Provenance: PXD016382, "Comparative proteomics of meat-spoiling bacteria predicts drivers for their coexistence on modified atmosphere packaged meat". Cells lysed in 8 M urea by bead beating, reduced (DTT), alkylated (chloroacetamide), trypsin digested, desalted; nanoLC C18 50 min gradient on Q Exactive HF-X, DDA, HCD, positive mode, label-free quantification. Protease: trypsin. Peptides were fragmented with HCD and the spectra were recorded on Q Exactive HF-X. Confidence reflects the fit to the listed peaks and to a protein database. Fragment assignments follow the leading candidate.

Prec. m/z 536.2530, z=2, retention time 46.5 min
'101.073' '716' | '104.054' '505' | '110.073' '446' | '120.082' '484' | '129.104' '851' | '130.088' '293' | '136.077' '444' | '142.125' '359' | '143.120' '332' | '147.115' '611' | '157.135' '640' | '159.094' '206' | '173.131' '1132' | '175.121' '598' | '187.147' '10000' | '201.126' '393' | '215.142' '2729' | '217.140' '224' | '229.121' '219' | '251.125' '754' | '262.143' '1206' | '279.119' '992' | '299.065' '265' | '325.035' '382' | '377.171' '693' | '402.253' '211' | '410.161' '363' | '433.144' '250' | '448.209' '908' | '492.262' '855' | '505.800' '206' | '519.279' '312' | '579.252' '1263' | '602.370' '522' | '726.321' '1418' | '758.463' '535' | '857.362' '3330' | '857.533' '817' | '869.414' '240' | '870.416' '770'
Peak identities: y(1) at 147.115; y(2) at 262.143; y(3) at 377.171; y(4) at 448.209; y(5) at 579.252; y(6) at 726.321; y(7) at 857.362; b(2) at 215.142; y(1)-H2O at 129.104; y(1)-NH3 at 130.088; a(2) at 187.147; MF-CO internal at 251.125; MF internal at 279.119; MFM internal at 410.161; MADD internal at 433.144; immonium M at 104.054; immonium F at 120.082
Putative IDs:
1) TIMFMADDK: very high, 99%
Formula: C46H74N10O15S2
Precursor error: +12.9 ppm
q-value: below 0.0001
Source protein: Proline--tRNA ligase (proS, A0AB35G0Z0)
Residues: 280-288
Organism: Leuconostoc gelidum
Observed mass: 1070.491 Da